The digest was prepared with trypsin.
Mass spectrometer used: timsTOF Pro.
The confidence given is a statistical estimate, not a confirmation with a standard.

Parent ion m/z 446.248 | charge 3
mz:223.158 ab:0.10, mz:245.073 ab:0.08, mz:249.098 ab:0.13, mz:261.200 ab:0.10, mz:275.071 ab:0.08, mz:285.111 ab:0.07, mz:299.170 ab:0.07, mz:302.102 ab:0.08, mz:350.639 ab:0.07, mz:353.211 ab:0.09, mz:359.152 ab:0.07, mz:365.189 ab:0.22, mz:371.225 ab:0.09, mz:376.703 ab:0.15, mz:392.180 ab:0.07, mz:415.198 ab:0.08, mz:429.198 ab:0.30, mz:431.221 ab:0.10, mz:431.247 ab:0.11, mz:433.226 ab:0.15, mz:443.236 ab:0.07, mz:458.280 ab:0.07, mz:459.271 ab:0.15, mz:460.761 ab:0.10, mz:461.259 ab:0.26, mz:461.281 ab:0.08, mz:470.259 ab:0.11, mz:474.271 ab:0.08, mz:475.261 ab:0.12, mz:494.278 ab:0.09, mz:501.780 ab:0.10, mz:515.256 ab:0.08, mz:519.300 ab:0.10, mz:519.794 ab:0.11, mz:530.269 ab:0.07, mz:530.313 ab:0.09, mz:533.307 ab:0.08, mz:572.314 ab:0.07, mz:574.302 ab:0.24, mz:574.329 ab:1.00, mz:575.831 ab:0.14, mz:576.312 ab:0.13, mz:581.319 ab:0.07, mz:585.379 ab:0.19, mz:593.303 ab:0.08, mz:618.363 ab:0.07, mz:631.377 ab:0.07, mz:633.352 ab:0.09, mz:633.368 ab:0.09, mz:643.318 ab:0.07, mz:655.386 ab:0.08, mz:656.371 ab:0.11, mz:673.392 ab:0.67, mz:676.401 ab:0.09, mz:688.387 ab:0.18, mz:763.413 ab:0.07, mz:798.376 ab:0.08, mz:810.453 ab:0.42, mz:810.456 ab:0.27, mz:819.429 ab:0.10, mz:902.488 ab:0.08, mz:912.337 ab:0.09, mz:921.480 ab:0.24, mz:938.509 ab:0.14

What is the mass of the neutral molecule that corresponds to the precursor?
1335.722 Da, calculated as (m/z − 1.00728) × 3.

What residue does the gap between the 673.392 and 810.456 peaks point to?
The gap equals 137.064 and corresponds to histidine (H), which has a residue mass of 137.059.

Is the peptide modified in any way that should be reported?
No modification to report.

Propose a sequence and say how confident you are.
{"ADLVQHVLTNAR": 0.99}

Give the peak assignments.
574.329: y5
673.392: y6
810.456: y7
921.480: y8-17
938.509: y8
575.831: y10^2+
656.371: y6-17
460.761: y8-18^2+
519.300: y9^2+
633.352: y11^2+
655.386: y6-18
763.413: b7
443.236: y4-18

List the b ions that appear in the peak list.
b7.

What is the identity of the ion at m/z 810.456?
It is y7 at m/z 810.456: the last 7 residues (HVLTNAR), charge 1+.

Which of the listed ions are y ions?
y5, y6, y7, y8, y9, y10 and y11.